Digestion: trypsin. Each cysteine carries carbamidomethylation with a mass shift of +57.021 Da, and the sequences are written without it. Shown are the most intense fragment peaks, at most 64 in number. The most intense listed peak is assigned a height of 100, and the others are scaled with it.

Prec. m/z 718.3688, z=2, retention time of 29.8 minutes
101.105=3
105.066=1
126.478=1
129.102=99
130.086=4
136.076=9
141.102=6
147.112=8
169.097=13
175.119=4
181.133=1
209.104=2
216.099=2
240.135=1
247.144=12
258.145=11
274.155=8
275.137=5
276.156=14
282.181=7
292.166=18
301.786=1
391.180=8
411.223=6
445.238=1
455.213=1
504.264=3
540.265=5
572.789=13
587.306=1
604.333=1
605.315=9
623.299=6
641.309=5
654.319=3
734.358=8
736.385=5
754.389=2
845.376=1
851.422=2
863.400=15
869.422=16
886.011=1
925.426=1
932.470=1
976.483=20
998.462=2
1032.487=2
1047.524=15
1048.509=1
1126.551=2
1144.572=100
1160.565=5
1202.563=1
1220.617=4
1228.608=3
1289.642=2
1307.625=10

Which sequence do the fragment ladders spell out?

Taking the precursor at m/z 718.3688 with its charge of 2+, we get a neutral mass of 1434.723 Da.

Series: y; read from: C-terminus; start: water plus a proton (19.018):
y1 147.112: +128.094 = K
y2 276.156: +129.044 = E
y3 391.180: +115.024 = D
y4 504.264: +113.084 = L/I
y5 605.315: +101.051 = T
y6 734.358: +129.043 = E
y7 863.400: +129.042 = E
y8 976.483: +113.083 = L/I
y9 1047.524: +71.041 = A
y10 1144.572: +97.048 = P
y11 1307.625: +163.053 = Y
Subtracting the last y ion from MH+: 128.11 = K

The b series is read from the N-terminus and starts from a proton (1.007):
b2 292.166: +291.159 = a gap consistent with K + Y
b 932.470: +640.304 = a gap that this step does not resolve
b 1160.565: +228.095 = a gap consistent with D + L/I, or E + V, or M + P, or N + N
MH+ minus water minus the last b ion: 257.15 = a gap consistent with E + K, or R + T

Matched peptide: KYPALEETIDEK. Calculated mass: 1434.724 Da. The ladders do not distinguish L from I.

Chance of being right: 99%
Fragment matches: 129.102 [y1-H2O], 130.086 [y1-NH3], 136.076 [Imm-Y], 141.102 [PA-CO internal], 147.112 [y1], 169.097 [PA internal], 258.145 [y2-H2O], 274.155 [b2-H2O], 275.137 [b2-NH3], 276.156 [y2], 282.181 [PAL internal], 292.166 [b2], 391.180 [y3], 411.223 [PALE internal], 504.264 [y4], 540.265 [PALEE internal], 572.789 [y10²⁺], 587.306 [y5-H2O], 605.315 [y5], 641.309 [PALEET internal], 654.319 [y11²⁺], 734.358 [y6], 845.376 [y7-H2O], 863.400 [y7], 932.470 [b8], 976.483 [y8], 1047.524 [y9], 1126.551 [y10-H2O], 1144.572 [y10], 1160.565 [b10], 1289.642 [b11], 1307.625 [y11]